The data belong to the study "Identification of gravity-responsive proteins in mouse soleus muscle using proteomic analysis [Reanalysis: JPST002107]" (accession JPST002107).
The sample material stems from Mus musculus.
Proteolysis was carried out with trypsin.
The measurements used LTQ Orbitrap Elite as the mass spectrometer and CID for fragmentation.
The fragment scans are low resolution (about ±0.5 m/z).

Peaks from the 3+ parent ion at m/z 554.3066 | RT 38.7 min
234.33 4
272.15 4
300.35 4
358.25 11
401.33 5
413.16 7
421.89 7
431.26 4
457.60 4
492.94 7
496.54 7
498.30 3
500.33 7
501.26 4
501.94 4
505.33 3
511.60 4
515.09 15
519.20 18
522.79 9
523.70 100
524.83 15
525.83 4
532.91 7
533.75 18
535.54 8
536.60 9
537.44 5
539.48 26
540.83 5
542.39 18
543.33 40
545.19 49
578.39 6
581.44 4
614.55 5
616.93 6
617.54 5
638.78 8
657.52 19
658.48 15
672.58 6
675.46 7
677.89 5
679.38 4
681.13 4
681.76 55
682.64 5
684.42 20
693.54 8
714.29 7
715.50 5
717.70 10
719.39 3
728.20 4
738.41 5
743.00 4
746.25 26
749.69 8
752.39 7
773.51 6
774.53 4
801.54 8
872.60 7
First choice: [+57.0215]-IEEALGDKAVFAGRK 65%; IE[+57.0215]EALGDKAVFAGRK 10%
Too few site-determining ions to place the modification firmly.
Neutral mass: 1659.898 Da
Peak labels under the best match: [(272.15, "a2"), (431.26, "y4"), (500.33, "b4"), (533.75, "b10-NH3++ or b10-H2O++"), (542.39, "b10++"), (578.39, "y5"), (581.44, "y11++"), (616.93, "y12++"), (681.76, "y13++"), (746.25, "y14++")]